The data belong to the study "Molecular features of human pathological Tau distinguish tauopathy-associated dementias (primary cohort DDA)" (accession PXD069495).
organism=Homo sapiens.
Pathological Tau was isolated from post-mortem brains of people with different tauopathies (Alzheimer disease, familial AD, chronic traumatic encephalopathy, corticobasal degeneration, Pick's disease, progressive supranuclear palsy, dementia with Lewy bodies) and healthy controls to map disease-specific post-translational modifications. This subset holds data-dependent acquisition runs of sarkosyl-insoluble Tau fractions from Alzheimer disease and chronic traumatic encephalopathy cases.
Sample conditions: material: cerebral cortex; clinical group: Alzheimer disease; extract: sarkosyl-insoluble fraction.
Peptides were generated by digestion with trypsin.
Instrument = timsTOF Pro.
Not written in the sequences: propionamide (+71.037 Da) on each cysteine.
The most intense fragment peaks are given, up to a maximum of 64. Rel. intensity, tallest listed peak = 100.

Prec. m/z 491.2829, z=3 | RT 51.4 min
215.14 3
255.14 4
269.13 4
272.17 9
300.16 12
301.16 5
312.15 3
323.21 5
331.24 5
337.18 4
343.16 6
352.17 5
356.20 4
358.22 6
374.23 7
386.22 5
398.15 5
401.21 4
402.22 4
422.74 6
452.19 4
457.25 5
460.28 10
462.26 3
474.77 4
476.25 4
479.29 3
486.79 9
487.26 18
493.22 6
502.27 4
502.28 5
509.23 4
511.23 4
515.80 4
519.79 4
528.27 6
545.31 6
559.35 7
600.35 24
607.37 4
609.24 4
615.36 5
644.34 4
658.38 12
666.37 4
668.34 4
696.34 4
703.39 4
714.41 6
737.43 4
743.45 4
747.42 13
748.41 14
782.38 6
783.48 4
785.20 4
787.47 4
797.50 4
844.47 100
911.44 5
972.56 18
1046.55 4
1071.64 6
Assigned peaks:
844.47  y7
600.35  y5
972.56  y8
487.26  y4
747.42  y6
300.16  internal-GLE
486.79  y8++
272.17  y2
1071.64  y9
422.74  y7++
386.22  y3
255.14  y2-NH3
401.21  b4
215.14  internal-IT
Proposed peptide: TGLEVKPFITNPR
Confidence in the match: confident, 99%
PTMs: none | Molecular formula: C67H110N18O19 | Precursor mass error: +5.0 ppm | Intensity explained: 49% | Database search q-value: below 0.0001 | Source protein: Aspartoacylase (ASPA, P45381) | Position in protein: 44-56 | Observed mass: 1470.827 Da